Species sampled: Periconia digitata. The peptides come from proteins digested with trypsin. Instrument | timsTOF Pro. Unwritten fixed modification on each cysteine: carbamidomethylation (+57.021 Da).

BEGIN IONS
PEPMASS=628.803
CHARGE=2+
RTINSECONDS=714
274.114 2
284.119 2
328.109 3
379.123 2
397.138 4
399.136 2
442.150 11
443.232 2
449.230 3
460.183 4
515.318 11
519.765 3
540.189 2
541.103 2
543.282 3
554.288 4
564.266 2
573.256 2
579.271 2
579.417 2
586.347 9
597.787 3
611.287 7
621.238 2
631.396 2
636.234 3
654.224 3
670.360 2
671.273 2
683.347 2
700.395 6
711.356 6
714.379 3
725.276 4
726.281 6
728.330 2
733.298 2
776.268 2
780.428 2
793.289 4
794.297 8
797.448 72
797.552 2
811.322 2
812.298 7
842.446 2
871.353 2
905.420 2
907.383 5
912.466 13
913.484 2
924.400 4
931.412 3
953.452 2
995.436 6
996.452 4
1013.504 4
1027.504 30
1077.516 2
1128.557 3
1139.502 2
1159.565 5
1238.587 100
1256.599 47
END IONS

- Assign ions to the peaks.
  515.318  y5
586.347  y6
700.395  y7
797.448  y8
912.466  y9
1027.504  y10
1128.557  y11
671.273  b6
780.428  y8-NH3
328.109  b3-NH3
442.150  b4-H2O
540.189  b5-NH3
654.224  b6-NH3
725.276  b7-NH3
811.322  b8-H2O
812.298  b8-NH3
924.400  b9-H2O
995.436  b10-H2O
554.288  PNASLA internal

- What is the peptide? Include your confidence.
  QTDDPNASLAPK
Match confidence: very high, 99%

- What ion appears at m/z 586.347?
  m/z 586.347: y6, the last 6 residues (ASLAPK), charge 1+.

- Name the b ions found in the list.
  b6.